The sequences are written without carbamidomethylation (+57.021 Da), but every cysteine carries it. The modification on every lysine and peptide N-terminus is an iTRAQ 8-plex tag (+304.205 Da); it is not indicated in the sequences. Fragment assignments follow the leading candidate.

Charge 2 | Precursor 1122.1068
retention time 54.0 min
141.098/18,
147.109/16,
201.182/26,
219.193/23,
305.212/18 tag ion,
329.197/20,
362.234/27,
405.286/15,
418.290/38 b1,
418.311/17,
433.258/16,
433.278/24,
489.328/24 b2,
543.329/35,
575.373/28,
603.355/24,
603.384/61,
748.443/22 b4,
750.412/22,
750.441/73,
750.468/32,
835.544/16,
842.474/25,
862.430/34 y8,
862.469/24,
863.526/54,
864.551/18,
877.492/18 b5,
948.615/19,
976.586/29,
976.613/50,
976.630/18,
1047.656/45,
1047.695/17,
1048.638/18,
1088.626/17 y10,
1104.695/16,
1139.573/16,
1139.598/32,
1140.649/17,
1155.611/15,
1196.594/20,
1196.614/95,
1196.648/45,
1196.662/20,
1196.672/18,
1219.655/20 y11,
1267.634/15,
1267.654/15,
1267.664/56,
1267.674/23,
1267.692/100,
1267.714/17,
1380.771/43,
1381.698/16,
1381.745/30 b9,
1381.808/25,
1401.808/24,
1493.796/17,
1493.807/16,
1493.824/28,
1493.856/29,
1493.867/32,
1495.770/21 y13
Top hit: LAMQEFMILPVGAESFR
Posterior probability: 0.90
Molecular formula: C95[13C]7H163N24[15N]O27S2; Monoisotopic mass: 2242.1797 Da; Mass error: +8.6 ppm; Matched intensity: 13%; Backbone bonds with an ion: 7 of 16; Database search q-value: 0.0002; From protein: phosphopyruvate hydratase (ENO2, A0ABI7YLD6); Residues: 196-212; Protein's organism: Felis catus; Residues the ladder does not order: M3-Q4, P10-R17

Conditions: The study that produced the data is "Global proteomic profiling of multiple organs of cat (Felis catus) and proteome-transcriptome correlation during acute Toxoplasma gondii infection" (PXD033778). The specimen is from Felis catus. Conditions of this sample: time: 7 days post-infection. The digestion used trypsin. These spectra were measured on TripleTOF 5600.